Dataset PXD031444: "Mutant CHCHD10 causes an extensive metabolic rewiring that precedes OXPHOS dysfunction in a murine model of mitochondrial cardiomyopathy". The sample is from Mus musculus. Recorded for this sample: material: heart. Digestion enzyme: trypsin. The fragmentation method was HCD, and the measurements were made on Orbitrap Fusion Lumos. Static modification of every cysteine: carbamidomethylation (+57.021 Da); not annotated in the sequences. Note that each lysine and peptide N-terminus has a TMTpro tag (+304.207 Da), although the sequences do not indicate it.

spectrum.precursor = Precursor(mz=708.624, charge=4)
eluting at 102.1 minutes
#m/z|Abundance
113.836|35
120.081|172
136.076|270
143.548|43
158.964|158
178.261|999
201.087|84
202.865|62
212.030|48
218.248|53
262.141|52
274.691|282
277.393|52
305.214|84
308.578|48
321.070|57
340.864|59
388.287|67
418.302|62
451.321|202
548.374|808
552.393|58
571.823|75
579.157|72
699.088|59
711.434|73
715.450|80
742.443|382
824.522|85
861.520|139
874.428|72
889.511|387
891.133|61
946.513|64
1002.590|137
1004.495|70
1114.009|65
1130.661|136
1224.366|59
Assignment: LGD[-18.0106]GLFLQCCEEVAELYPK
Posterior probability: 0.85
Close rivals: none
Mods: dehydration on D3; Molecular formula: C115[13C]14H201N25[15N]4O37S2; Monoisotopic mass: 2830.4531 Da; Bond coverage: 9 of 18; Protein's organism: Mus musculus
Fragment annotation: {"immonium F": 120.081, "immonium Y": 136.076, "int(AE)": 201.087, "y2^2": 274.691, "tag ion": 305.214, "int(CC)": 321.070, "b1": 418.302, "y1": 451.321, "y2": 548.374, "int(CCEE)": 579.157, "y3": 711.434, "b5": 742.443, "y4": 824.522, "a6": 861.520, "b6": 889.511, "b7": 1002.590, "b8": 1130.661}